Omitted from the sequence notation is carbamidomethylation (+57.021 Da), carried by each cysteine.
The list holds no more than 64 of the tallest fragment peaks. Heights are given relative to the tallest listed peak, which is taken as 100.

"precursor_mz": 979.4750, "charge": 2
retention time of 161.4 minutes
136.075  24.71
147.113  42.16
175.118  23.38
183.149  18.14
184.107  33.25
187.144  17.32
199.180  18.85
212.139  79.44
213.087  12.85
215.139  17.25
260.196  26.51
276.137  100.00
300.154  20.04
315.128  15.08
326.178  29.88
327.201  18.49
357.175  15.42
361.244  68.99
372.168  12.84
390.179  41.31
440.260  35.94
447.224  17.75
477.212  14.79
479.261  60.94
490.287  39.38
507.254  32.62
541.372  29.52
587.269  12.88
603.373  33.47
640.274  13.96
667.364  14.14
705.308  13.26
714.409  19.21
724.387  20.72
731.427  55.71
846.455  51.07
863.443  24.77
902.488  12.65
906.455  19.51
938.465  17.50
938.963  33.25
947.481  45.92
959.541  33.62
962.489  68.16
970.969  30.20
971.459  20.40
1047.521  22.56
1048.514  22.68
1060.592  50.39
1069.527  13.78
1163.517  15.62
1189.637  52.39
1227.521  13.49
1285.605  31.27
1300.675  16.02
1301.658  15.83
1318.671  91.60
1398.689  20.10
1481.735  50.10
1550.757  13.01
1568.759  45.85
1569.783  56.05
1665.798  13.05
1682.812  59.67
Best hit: M[Oxidation]KNSYEETLDQLETLK
Reliability: secure
Also possible: none in contention
Mods: oxidation on M1 | Elemental formula: C83H136N20O32S | Calculated mass: 1956.9350 Da | Precursor mass error: +0.2 ppm
Explained peaks:
- y1, 147.113
- y2, 260.196
- y3, 361.244
- y4, 490.287
- y5, 603.373
- y6, 731.427
- y7, 846.455
- y8, 959.541
- y9, 1060.592
- y10, 1189.637
- y11, 1318.671
- y12, 1481.735
- y13, 1568.759
- y14, 1682.812
- b2, 276.137
- b3, 390.179
- b4, 477.212
- b5, 640.274
- b10, 1227.521
- y6-NH3, 714.409
- y13-H2O, 1550.757
- b2-CH4SO, 212.139
- b3-H2O, 372.168
- b10-CH4SO, 1163.517
- precursor-CH4SO²⁺, 947.481
- TL-CO internal, 187.144
- TL internal, 215.139
- LDQ internal, 357.175
- Imm-Y, 136.075

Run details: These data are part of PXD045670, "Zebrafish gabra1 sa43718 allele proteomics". The sample derives from Danio rerio. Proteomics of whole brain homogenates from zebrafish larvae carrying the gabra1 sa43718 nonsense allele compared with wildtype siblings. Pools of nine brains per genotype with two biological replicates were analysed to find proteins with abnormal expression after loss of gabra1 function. Sample details: material: whole brain homogenate. The digesting enzyme was trypsin. Spectra were acquired on Q Exactive.